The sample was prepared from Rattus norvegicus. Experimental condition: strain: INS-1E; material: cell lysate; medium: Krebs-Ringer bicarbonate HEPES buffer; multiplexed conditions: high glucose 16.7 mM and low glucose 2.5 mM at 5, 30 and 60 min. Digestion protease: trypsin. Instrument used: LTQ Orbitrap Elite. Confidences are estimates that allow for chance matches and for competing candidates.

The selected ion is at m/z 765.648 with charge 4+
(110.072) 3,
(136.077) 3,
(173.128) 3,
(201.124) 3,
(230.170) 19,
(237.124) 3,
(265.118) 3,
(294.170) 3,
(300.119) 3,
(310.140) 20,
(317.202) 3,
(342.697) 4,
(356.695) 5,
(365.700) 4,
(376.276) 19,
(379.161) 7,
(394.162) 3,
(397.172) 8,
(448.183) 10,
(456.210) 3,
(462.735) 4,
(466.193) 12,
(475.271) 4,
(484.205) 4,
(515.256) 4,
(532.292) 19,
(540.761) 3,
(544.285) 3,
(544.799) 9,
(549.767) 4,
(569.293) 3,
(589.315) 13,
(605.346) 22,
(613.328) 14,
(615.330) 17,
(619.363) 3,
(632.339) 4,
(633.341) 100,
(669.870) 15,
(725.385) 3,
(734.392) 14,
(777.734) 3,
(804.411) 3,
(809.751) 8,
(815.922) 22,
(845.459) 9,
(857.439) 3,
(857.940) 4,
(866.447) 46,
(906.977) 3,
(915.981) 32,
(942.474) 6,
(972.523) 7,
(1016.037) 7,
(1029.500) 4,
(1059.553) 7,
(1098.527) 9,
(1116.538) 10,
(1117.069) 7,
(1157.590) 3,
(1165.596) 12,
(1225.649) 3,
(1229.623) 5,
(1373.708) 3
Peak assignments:
immonium H 110.07
immonium Y 136.08
int SL-CO 173.13
int SL 201.12
intact tag 230.17
int TY-CO 237.12
int TY 265.12
int PDS 300.12
int PPD 310.14
b(1) 317.20
y(4)-H2O^2 365.70
y(1) 376.28
int TYE 394.16
int PPDS 397.17
b(3) 475.27
int PPDSS 484.21
b(4) 532.29
y(11)^3 544.29
y(7)^2 544.80
a(5) 605.35
y(8)^2 613.33
b(5)-H2O 615.33
y(3) 619.36
b(5) 633.34
y(9)^2 669.87
y(10)-H2O^2 725.39
y(10)^2 734.39
y(19)^3 809.75
y(11)^2 815.92
y(5) 845.46
y(12)-H2O^2 857.44
y(12)-NH3^2 857.94
y(12)^2 866.45
y(13)-H2O^2 906.98
y(13)^2 915.98
b(8) 942.47
y(14)^2 972.52
y(15)^2 1016.04
b(9) 1029.50
y(16)^2 1059.55
b(10)-H2O 1098.53
b(10) 1116.54
y(17)^2 1117.07
y(18)^2 1165.60
y(8) 1225.65
b(11) 1229.62
Call: (+229.16)-STGGTPPDSSLVTYELHSRPEQDK(+229.16), probability 99%
Molecular formula: C126[13C]8H213N33[15N]2O46
Calculated monoisotopic mass: 3058.5613 Da
Share of listed intensity explained: 85%
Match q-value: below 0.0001
Species: Rattus norvegicus
Precursor neutral mass: 3058.563 Da
Order taken from the database: T2-G3, S18-R19, P20-E21, Q22-D23